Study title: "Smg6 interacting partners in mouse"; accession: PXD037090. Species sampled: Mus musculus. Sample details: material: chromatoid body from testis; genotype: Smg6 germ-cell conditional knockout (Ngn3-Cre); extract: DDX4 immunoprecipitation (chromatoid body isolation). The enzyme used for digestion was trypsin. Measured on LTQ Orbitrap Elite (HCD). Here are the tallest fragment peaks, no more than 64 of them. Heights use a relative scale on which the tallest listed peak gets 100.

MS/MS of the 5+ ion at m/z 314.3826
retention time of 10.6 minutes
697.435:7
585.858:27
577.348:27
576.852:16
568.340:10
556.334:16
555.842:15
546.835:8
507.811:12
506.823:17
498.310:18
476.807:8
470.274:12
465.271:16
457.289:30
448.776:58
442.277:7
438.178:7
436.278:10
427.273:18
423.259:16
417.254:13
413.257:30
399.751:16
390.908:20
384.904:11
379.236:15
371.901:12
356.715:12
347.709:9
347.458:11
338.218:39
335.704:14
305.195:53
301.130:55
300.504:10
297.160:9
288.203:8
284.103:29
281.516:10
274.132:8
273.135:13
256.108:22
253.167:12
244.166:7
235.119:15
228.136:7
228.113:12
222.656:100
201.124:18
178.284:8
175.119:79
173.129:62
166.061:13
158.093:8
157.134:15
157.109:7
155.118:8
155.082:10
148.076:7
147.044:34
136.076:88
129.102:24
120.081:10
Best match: YHPGTVALREIRR, probability 0.99
Modifications: none; Monoisotopic mass: 1566.8743 Da; Share of listed intensity explained: 65%; Bonds covered: 8 of 12; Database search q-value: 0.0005; Stretches of unproven order: Y1-H2, L8-E10, I11-R12
Marked peaks: 222.656 (y3++); 136.076 (Imm-Y); 175.119 (y1); 173.129 (int. TV-CO); 448.776 (y7-NH3++); 301.130 (b2); 305.195 (y7+++); 338.218 (y8+++); 413.257 (y6-NH3++); 457.289 (y7++); 585.858 (y10++); 577.348 (y10-NH3++); 390.908 (y10+++); 498.310 (y8-NH3++); 201.124 (int. TV); 506.823 (y8++); 423.259 (y11+++); 576.852 (y10-H2O++); 235.119 (int. HP); 273.135 (a2); 356.715 (y5-NH3++); 371.901 (y9+++); 470.274 (int. ALRE); 155.082 (int. PG); 281.516 (y6+++); 158.093 (y1-NH3); 157.109 (y1-H2O)